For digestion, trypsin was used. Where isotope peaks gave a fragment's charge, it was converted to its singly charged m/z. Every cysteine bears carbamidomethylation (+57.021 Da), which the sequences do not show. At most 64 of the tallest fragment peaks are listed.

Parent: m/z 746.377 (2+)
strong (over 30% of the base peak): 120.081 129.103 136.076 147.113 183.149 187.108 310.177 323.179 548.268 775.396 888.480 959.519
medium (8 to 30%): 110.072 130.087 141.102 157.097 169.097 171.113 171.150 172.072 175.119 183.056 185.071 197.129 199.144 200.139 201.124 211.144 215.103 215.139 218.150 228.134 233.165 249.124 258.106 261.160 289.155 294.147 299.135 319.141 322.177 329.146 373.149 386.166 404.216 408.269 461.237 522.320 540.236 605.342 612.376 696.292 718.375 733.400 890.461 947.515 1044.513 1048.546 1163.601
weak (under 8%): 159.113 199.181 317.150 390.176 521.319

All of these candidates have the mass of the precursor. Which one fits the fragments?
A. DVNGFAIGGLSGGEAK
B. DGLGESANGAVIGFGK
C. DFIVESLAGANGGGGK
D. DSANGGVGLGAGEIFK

(A)

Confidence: 99%
Peak identities: 120.081 -> imm. F, 129.103 -> y(1)-H2O, 130.087 -> y(1)-NH3, 147.113 -> y(1), 171.113 -> int(IG), 172.072 -> int(NG), 187.108 -> a(2), 200.139 -> y(2)-H2O, 201.124 -> y(2)-NH3, 215.103 -> b(2), 218.150 -> y(2), 228.134 -> int(IGG), 319.141 -> int(NGF), 329.146 -> b(3), 386.166 -> b(4), 390.176 -> int(NGFA), 404.216 -> y(4), 461.237 -> y(5), 548.268 -> y(6), 718.375 -> y(8), 775.396 -> y(9), 888.480 -> y(10), 959.519 -> y(11), 1163.601 -> y(13)